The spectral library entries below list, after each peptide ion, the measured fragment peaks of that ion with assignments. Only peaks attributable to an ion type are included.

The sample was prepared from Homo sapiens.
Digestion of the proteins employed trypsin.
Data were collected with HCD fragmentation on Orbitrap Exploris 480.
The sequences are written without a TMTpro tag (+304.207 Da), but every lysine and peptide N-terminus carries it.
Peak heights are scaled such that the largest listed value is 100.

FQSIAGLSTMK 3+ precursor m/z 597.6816
(120.081 100%) = imm F
(173.128 5%) = int. SI-CO
(201.123 7%) = int. SI
(305.215 39%) = tag ion
(451.320 99%) = y1
(452.283 25%) = b1
(580.341 22%) = b2
(582.360 27%) = y2
(639.378 8%) = a3
(649.363 39%) = b3-H2O
(667.373 75%) = b3
(683.410 11%) = y3
(752.462 10%) = a4
(762.449 8%) = b4-H2O
(770.440 13%) = y4
(780.458 19%) = b4
(851.495 19%) = b5
(908.516 34%) = b6
ID confidence: very strong

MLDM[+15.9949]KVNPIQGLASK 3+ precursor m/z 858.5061
(305.215 81%) = tag ion
(339.203 15%) = int. PIQ
(396.224 11%) = int. PIQG
(408.260 28%) = a1
(436.255 74%) = b1
(451.320 81%) = y1
(538.352 94%) = y2
(549.338 20%) = b2
(609.388 90%) = y3
(622.355 15%) = b5(2+)
(636.371 19%) = a3
(664.366 79%) = b3
(671.890 12%) = b6(2+)
(722.473 26%) = y4
(728.911 38%) = b7(2+)
(747.401 13%) = b4-CH4SO
(779.495 100%) = y5
(890.528 31%) = y6-NH3
(907.553 53%) = y6
(1020.640 13%) = y7
(1117.692 63%) = y8
(1179.708 15%) = b5-CH4SO
(1392.817 18%) = b7-CH4SO
ID confidence: very strong

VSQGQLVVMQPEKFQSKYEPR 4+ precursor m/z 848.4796
(112.087 6%) = imm R-NH3
(120.081 14%) = imm F
(136.076 6%) = imm Y
(175.119 34%) = y1
(186.088 23%) = int. QG
(216.098 7%) = int. SQ
(227.103 6%) = int. PE
(255.146 7%) = y2-NH3
(272.172 72%) = y2
(305.215 48%) = tag ion
(376.288 18%) = a1
(401.178 6%) = int. SQGQ
(404.283 60%) = b1
(473.305 7%) = b2-H2O
(491.315 26%) = b2
(619.373 31%) = b3
(676.395 25%) = b4
(776.457 16%) = a5
(804.453 100%) = b5
(917.537 38%) = b6
(1009.072 35%) = y11(2+)
(1016.606 23%) = b7
(1083.615 10%) = y6
(1115.676 8%) = b8
(1138.622 11%) = y13(2+)
(1188.154 8%) = y14(2+)
ID confidence: very strong

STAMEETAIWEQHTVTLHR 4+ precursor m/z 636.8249
(110.071 79%) = imm H
(112.087 10%) = imm R-NH3
(145.097 7%) = int. TA-CO
(158.093 8%) = y1-NH3
(159.092 42%) = imm W
(173.092 9%) = int. TA
(175.119 68%) = y1
(213.087 13%) = int. ET-H2O
(231.098 10%) = int. ET
(241.082 11%) = int. EE-H2O
(259.093 9%) = int. EE
(261.091 9%) = int. ME
(305.215 26%) = tag ion
(312.178 14%) = y2
(316.129 7%) = int. WE
(392.247 14%) = b1
(425.262 7%) = y3
(475.284 12%) = b2-H2O
(493.295 32%) = b2
(526.310 19%) = y4
(536.337 17%) = a3
(546.321 7%) = b3-H2O
(564.331 100%) = b3
(625.378 16%) = y5
(653.835 11%) = y10(2+)
(667.379 8%) = a4
(695.372 49%) = b4
(726.426 32%) = y6
(824.414 23%) = b5
(863.485 27%) = y7
(953.458 7%) = b6
(991.543 18%) = y8
(1120.585 20%) = y9
(1306.667 17%) = y10
ID confidence: very strong

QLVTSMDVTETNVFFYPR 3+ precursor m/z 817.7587
(112.087 13%) = imm R-NH3
(120.081 100%) = imm F
(136.076 45%) = imm Y
(158.093 16%) = y1-NH3
(175.119 64%) = y1
(213.087 11%) = int. TE-H2O
(216.098 14%) = int. TN
(219.080 14%) = int. SM
(231.098 12%) = int. TE
(247.075 12%) = int. MD
(255.145 29%) = y2-NH3
(272.172 52%) = y2
(305.215 36%) = tag ion
(433.273 54%) = b1
(435.155 15%) = int. TSMD
(435.236 19%) = y3
(546.357 95%) = b2
(582.304 13%) = y4
(645.425 68%) = b3
(728.460 13%) = b4-H2O
(729.371 39%) = y5
(746.473 35%) = b4
(815.495 16%) = b5-H2O
(828.441 14%) = y6
(833.506 22%) = b5
(942.485 19%) = y7
(1043.531 18%) = y8
(1079.571 44%) = b7
(1172.573 17%) = y9
(1273.626 16%) = y10
(1274.622 18%) = y10 iso1
ID confidence: very strong